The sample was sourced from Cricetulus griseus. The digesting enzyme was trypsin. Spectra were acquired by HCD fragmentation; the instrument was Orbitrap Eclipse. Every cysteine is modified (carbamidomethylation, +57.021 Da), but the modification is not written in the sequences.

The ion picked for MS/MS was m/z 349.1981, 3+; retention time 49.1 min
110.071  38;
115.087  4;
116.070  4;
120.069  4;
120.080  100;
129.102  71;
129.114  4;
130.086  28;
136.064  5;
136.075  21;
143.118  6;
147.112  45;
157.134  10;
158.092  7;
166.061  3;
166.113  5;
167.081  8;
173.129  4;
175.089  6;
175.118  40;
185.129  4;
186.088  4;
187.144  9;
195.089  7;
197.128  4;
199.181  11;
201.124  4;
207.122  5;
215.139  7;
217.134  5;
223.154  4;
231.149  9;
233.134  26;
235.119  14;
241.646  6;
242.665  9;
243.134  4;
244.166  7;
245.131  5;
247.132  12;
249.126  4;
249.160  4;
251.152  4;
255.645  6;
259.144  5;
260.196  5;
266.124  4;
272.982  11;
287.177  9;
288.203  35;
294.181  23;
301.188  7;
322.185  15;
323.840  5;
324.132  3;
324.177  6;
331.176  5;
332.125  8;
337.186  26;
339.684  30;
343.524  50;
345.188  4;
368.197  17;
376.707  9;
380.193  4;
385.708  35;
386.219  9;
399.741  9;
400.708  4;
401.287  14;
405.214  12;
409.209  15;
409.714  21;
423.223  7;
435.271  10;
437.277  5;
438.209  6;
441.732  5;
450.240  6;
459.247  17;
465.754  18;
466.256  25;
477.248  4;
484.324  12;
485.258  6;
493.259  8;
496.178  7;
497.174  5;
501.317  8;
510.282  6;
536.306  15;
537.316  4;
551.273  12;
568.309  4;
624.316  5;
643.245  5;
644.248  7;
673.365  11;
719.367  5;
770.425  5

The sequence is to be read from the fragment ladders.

The precursor's neutral mass is 1044.572 Da, given m/z 349.1981 and charge 3+.

Start at 19.018 (water plus a proton) and follow the y series from the C-terminus:
y1 147.112: +128.094 = K
y2 294.181: +147.069 = F
y3 423.223: +129.042 = E
y4 536.306: +113.083 = L/I
y5 673.365: +137.059 = H
y6 770.425: +97.060 = P
What is left from the last y ion to MH+: 275.15 = perhaps F + K (order unknown)

So far the sequence reads <275.15>PHLEFK, with masses in place of the unread parts. Any L could be I.

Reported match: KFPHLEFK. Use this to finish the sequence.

Gap 275.15 -> KF (275.163)
Its calculated mass is 1044.576 Da, and the precursor gives 1044.572.

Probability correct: 0.99
Interpreted peaks: immonium H = 110.071, immonium F = 120.080, y1-H2O = 129.102, y1-NH3 = 130.086, y1 = 147.112, int(PH-CO) = 207.122, int(LE-CO) = 215.139, int(HL-CO) = 223.154, int(PH) = 235.119, int(LE) = 243.134, b4-NH3 2+ = 247.132, int(HL) = 251.152, b4 2+ = 255.645, b2-NH3 = 259.144, y2 = 294.181, y5 2+ = 337.186, precursor-NH3 3+ = 343.524, b6-NH3 2+ = 368.197, b6 2+ = 376.707, int(HLE) = 380.193, y3-H2O = 405.214, y3 = 423.223, b7-NH3 2+ = 441.732, b7 2+ = 450.240, y7 2+ = 459.247, int(PHLE) = 477.248, b4-NH3 = 493.259, b4 = 510.282, y4 = 536.306, int(PHLEF) = 624.316, y5 = 673.365, y6 = 770.425